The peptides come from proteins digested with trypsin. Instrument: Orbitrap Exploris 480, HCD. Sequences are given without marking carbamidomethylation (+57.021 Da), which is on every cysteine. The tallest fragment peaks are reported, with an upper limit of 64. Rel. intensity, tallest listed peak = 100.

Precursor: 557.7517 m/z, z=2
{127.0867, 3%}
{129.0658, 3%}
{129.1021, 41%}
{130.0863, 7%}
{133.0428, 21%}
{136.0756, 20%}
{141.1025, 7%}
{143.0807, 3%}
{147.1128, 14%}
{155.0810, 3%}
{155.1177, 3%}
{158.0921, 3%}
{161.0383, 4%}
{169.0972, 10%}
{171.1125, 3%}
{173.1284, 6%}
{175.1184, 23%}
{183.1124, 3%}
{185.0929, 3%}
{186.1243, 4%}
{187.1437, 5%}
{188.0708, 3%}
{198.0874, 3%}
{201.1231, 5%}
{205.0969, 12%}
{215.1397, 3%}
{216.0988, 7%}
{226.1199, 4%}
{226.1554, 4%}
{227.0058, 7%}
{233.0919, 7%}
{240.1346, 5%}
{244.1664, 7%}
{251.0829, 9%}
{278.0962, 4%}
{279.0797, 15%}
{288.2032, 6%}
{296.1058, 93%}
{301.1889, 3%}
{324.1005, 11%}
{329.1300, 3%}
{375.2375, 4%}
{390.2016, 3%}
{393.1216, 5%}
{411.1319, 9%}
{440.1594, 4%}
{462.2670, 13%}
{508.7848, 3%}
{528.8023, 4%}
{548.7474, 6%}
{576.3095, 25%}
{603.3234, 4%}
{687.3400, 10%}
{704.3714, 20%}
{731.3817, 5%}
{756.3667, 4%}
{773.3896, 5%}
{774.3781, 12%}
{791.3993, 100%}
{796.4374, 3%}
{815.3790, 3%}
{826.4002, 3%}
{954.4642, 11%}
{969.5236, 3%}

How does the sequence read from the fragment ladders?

The uncharged mass of the precursor at m/z 557.7517 (2+) is 1113.489 Da.

y series, read from the C-terminus, starting from water plus a proton (19.018):
y1 175.1184: +156.1006 = R
y2 288.2032: +113.0848 = L/I
y3 375.2375: +87.0343 = S
y4 462.2670: +87.0295 = S
y5 576.3095: +114.0425 = N
y6 704.3714: +128.0619 = Q
y7 791.3993: +87.0279 = S
y8 954.4642: +163.0649 = Y
From the end of the y ladder to the whole peptide (MH+): 160.03 = C(+57.02)

b series read N-terminus first; origin at a proton (1.007):
b2 324.1005: +323.0932 = perhaps C(+57.02) + Y (order unknown)
b3 411.1319: +87.0314 = S

Calculated mass 1113.487 Da; matched peptide CYSQNSSLR. The steps do not tell L from I, so the letters chosen there are not shown by the ladders.

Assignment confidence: confident
Fragment ions:
mz,ion
791.40,y7
296.11,a2
576.31,y5
175.12,y1
133.04,a1
136.08,imm. Y
704.37,y6
462.27,y4
774.38,y7-17
324.10,b2
954.46,y8
687.34,y6-17
411.13,b3
216.10,int(SQ)
548.75,prec-18^2+
173.13,int(SL-28)
288.20,y2
773.39,y7-18
201.12,int(SL)
393.12,b3-18
375.24,y3
158.09,y1-17
183.11,int(SL-18)
198.09,int(SQ-18)